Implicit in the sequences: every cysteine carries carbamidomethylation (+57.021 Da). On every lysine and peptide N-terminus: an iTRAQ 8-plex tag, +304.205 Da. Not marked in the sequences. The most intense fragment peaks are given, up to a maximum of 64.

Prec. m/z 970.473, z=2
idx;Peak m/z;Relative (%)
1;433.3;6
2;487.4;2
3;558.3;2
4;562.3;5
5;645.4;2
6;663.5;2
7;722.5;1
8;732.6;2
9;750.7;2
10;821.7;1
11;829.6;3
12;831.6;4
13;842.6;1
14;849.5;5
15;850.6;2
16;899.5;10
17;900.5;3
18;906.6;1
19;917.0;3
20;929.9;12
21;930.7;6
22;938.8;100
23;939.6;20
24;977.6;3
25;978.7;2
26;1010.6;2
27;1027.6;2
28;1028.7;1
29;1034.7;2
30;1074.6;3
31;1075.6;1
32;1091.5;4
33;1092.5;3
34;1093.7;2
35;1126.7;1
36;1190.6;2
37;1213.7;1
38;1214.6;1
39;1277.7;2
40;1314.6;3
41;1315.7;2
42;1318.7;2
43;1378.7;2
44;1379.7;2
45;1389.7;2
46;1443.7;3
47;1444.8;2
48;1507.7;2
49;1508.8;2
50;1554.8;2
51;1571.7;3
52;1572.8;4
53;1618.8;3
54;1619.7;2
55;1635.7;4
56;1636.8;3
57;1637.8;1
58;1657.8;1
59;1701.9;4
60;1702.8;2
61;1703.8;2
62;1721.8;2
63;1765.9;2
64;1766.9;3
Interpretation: QETSVQGGGGLAM[Oxidation]NDR
P(correct): 0.90
Modified residues: oxidation on M13
Elemental formula: C70[13C]7H130N25[15N]O30S
Bond coverage: 8 of 15
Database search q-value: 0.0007
Residues whose order the peaks leave open: S4-V5, G7-L11, M13-D15
Ions assigned: {"433.3": "b1", "562.3": "b2", "663.5": "b3", "849.5": "b5", "850.6": "b5 iso1", "977.6": "b6", "978.7": "b6 iso1", "1277.7": "y13", "1318.7": "b11", "1378.7": "y14", "1379.7": "y14 iso1", "1389.7": "b12", "1507.7": "y15", "1765.9": "b15", "1766.9": "b15 iso1"}

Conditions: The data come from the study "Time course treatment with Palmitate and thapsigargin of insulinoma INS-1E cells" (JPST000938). The material is from Rattus rattus. Protease used: trypsin. Instrument used: LTQ Orbitrap Velos. Fragmentation used: CID. Low-resolution MS/MS; allow 0.5 m/z on fragment masses.